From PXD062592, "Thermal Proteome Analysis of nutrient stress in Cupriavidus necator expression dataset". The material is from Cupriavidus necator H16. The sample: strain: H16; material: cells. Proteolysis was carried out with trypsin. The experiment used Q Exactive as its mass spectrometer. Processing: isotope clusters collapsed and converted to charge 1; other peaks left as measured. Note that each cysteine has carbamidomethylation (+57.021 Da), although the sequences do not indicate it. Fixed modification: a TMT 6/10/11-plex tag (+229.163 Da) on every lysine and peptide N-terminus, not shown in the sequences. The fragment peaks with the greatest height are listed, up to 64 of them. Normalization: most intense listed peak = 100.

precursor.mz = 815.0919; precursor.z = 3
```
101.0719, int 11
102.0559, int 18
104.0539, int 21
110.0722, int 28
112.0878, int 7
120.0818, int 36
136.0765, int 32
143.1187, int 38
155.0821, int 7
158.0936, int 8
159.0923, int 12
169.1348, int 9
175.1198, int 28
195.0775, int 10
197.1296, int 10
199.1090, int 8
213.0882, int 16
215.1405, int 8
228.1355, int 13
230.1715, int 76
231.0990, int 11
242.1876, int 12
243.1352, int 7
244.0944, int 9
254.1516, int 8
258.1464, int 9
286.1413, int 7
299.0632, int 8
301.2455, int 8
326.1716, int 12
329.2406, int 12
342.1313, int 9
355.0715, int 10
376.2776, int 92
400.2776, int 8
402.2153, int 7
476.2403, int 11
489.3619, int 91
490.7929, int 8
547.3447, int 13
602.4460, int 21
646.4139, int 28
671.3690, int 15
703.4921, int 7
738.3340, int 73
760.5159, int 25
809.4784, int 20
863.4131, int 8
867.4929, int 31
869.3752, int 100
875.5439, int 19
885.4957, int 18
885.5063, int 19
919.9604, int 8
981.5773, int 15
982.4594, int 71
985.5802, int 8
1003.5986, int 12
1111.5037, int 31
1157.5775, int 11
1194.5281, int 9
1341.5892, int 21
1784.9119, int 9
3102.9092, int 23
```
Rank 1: MDFDMIETEVQDGTIIK, probability 0.99
PTMs: only the fixed ones
Protein: Cell division protein FtsZ (ftsZ, Q0K6M9)
Location: 1-17
Neutral mass: 2442.254 Da
Order taken from the database: M1-D2, F3-D4, T8-E9
Peak assignments:
```
101.0719, int 11 = immonium Q
102.0559, int 18 = immonium E
104.0539, int 21 = immonium M
110.0722, int 28 = ?
112.0878, int 7 = ?
120.0818, int 36 = immonium F
136.0765, int 32 = ?
143.1187, int 38 = ?
155.0821, int 7 = ?
158.0936, int 8 = ?
159.0923, int 12 = ?
169.1348, int 9 = ?
175.1198, int 28 = ?
195.0775, int 10 = ?
197.1296, int 10 = internal-TI-H2O
199.1090, int 8 = ?
213.0882, int 16 = internal-ET-H2O
215.1405, int 8 = internal-TI
228.1355, int 13 = internal-VQ
230.1715, int 76 = cleaved tag
231.0990, int 11 = internal-ET
242.1876, int 12 = ?
243.1352, int 7 = internal-IE
244.0944, int 9 = internal-QD
254.1516, int 8 = ?
258.1464, int 9 = ?
286.1413, int 7 = ?
299.0632, int 8 = ?
301.2455, int 8 = ?
326.1716, int 12 = ?
329.2406, int 12 = ?
342.1313, int 9 = ?
355.0715, int 10 = ?
376.2776, int 92 = y1+
400.2776, int 8 = ?
402.2153, int 7 = ?
476.2403, int 11 = b2+
489.3619, int 91 = y2+
490.7929, int 8 = ?
547.3447, int 13 = ?
602.4460, int 21 = y3+
646.4139, int 28 = ?
671.3690, int 15 = ?
703.4921, int 7 = y4+
738.3340, int 73 = b4+
760.5159, int 25 = y5+
809.4784, int 20 = ?
863.4131, int 8 = ?
867.4929, int 31 = ?
869.3752, int 100 = b5+
875.5439, int 19 = y6+
885.4957, int 18 = ?
885.5063, int 19 = ?
919.9604, int 8 = ?
981.5773, int 15 = ?
982.4594, int 71 = b6+
985.5802, int 8 = ?
1003.5986, int 12 = y7+
1111.5037, int 31 = b7+
1157.5775, int 11 = ?
1194.5281, int 9 = ?
1341.5892, int 21 = b9+
1784.9119, int 9 = ?
3102.9092, int 23 = ?
```